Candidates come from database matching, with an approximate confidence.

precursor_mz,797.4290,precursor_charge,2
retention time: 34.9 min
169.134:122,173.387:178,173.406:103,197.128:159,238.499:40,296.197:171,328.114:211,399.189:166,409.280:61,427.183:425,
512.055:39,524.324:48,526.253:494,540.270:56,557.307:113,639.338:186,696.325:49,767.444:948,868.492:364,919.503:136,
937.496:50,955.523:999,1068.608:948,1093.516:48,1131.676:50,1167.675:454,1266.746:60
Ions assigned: 557.307: y5+ | 767.444: y7+ | 868.492: y8+ | 955.523: y9+ | 1068.608: y10+ | 1167.675: y11+ | 1266.746: y12+ | 328.114: b3+ | 427.183: b4+ | 526.253: b5+ | 639.338: b6+ | 399.189: a4+ | 169.134: int. PV-CO | 197.128: int. PV | 296.197: int. PVV | 409.280: int. PVVL
Proposed sequence: DDPVVLSTPLPEGVR (prob. 99%)
Mods: none | Monoisotopic mass: 1592.8410 Da | Mass error: +1.5 ppm | Cleavages seen: 7 of 14 | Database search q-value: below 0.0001 | Organism: Ferrimicrobium acidiphilum | Precursor neutral mass: 1592.843 Da | Peptide ends: one end was not made by the enzyme | Order not fixed by the main ion series: D1-P3, P9-L10, P11-R15

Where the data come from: Species: Ferrimicrobium acidiphilum DSM 19497. Experimental condition: run type: fraction series; strain: DSM 19497; material: cells; fraction: basic reverse phase fraction 07. The protease used was trypsin. Instrument: Orbitrap Fusion; fragmentation: HCD.